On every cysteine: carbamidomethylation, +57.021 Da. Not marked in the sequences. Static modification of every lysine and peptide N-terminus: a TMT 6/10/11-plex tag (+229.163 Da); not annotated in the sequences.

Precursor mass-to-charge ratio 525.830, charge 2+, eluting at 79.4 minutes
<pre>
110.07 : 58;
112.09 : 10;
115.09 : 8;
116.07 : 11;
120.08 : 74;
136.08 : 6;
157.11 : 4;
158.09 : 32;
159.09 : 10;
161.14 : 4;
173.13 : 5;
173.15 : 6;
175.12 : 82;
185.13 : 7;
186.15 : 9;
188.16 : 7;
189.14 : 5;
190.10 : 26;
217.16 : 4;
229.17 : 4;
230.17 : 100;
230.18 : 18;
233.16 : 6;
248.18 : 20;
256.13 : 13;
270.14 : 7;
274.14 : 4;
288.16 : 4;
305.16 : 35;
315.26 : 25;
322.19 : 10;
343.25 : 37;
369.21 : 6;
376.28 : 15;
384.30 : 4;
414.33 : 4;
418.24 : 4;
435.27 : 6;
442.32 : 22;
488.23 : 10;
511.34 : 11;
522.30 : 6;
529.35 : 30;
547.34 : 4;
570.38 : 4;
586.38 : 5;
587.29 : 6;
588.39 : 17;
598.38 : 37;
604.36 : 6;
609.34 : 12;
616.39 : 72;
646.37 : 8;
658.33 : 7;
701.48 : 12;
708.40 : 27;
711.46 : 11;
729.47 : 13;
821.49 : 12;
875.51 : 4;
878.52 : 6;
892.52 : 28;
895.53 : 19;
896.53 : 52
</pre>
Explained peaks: {"immonium R-NH3": 112.09, "immonium F": 120.08, "y1-H2O": 157.11, "y1-NH3": 158.09, "y1": 175.12, "cleaved tag": 230.17, "internal VSS-H2O": 256.13, "internal SSI-H2O": 270.14, "internal VSS": 274.14, "internal SSI": 288.16, "y2-NH3": 305.16, "a1": 315.26, "y2": 322.19, "b1": 343.25, "a2": 414.33, "y3-NH3": 418.24, "y3": 435.27, "b2": 442.32, "b3-H2O": 511.34, "y4": 522.30, "b3": 529.35, "a4": 588.39, "b4-H2O": 598.38, "y5": 609.34, "b4": 616.39, "a5": 701.48, "y6": 708.40, "b5-H2O": 711.46, "b5": 729.47}
Likeliest peptide: IVSSIFR (confidence 0.99)
Intensity explained: 64%
Backbone bonds with an ion: 6 of 6
Residues the ladder does not order: none

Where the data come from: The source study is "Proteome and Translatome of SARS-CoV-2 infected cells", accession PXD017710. Taxon: Homo sapiens. Sample details: run type: fraction series; material: cells; fraction: 8. The proteins were cleaved with trypsin. Fragmentation was carried out by HCD, with Q Exactive HF as the instrument.